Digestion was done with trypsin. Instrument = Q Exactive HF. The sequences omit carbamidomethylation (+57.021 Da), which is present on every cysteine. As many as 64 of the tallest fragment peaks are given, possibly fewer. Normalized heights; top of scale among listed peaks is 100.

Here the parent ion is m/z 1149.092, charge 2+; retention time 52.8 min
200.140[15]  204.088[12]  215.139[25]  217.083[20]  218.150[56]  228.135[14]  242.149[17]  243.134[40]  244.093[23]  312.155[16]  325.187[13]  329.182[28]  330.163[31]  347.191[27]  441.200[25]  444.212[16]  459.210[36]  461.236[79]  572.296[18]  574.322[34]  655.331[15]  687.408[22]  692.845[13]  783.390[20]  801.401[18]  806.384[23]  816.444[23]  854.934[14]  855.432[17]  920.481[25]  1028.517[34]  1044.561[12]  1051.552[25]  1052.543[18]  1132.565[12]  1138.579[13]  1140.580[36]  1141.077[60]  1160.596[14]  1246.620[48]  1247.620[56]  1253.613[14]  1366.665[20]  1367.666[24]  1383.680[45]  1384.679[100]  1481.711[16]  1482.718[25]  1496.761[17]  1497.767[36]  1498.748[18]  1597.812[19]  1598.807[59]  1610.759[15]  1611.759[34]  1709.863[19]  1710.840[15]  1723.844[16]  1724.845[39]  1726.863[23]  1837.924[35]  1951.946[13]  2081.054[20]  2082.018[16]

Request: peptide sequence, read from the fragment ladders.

Precursor record: m/z 1149.092 | charge 2+ | neutral mass 2296.169 Da.

Series: y; read from: C-terminus; start: water plus a proton (19.018):
y2 218.150: +199.132 = maybe A + K; order not shown
y3 347.191: +129.041 = E
y4 461.236: +114.045 = N
y5 574.322: +113.086 = L/I
y6 687.408: +113.086 = L/I
y7 816.444: +129.036 = E
y9 1044.561: +228.117 = maybe D + L/I, or E + V; order not shown
y11 1246.620: +202.059 = maybe A + M, or D + S; order not shown
y12 1383.680: +137.060 = H
y13 1496.761: +113.081 = L/I
y14 1597.812: +101.051 = T
From the final y ion to the whole peptide (MH+): 699.36 = a gap, left open

b series from the N-terminal end, starting value H+ (1.007):
b2 243.134: +242.127 = maybe E + L/I, or K + N; order not shown
b3 330.163: +87.029 = S
b4 459.210: +129.047 = E
b5 572.296: +113.086 = L/I
b7 801.401: +229.105 = maybe Q + T; order not shown
b9 1051.552: +250.151 = maybe H + L/I; order not shown
b10 1138.579: +87.027 = S
b11 1253.613: +115.034 = D
b13 1481.711: +228.098 = maybe D + L/I, or E + V, or M + P, or N + N; order not shown
b14 1610.759: +129.048 = E
b15 1723.844: +113.085 = L/I

From b 572.296, y 1597.812 and the neutral mass: 128.08 = Q

Putting the steps together: [gap 242.127]SELQTLHSD[gap 228.098]ELLNE[gap 199.132]. This is not a full sequence. Any L could be I.

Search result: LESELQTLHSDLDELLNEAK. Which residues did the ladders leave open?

242.127 Da is LE, whose residues add up to 242.127.
228.098 Da is LD, whose residues add up to 228.111.
199.132 Da is AK, whose residues add up to 199.132.
The peptide's calculated mass is 2296.143 Da.

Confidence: 0.99
Assignments: 218.150 = y2 +AK, 347.191 = y3 +E, 461.236 = y4 +N, 574.322 = y5 +L, 687.408 = y6 +L, 816.444 = y7 +E, 1044.561 = y9 +LD, 1246.620 = y11 +SD, 1383.680 = y12 +H, 1496.761 = y13 +L, 1597.812 = y14 +T, 243.134 = b2 +LE, 330.163 = b3 +S, 459.210 = b4 +E, 572.296 = b5 +L, 801.401 = b7 +QT, 1051.552 = b9 +LH, 1138.579 = b10 +S, 1253.613 = b11 +D, 1481.711 = b13 +LD, 1610.759 = b14 +E, 1723.844 = b15 +L, 200.140 = y2-H2O, 329.182 = y3-H2O, 444.212 = y4-NH3, 854.934 = y15-NH3²⁺, 312.155 = b3-H2O, 441.200 = b4-H2O, 783.390 = b7-H2O, 215.139 = a2, 1140.580 = parent-NH3²⁺, 217.083 = internal ES, 228.135 = internal LN, 242.149 = internal LQ, 244.093 = internal NE, 855.432 = y15-NH3²⁺ M+1, 1141.077 = parent-NH3²⁺ M+1, 1247.620 = y11 M+1, 1482.718 = b13 M+1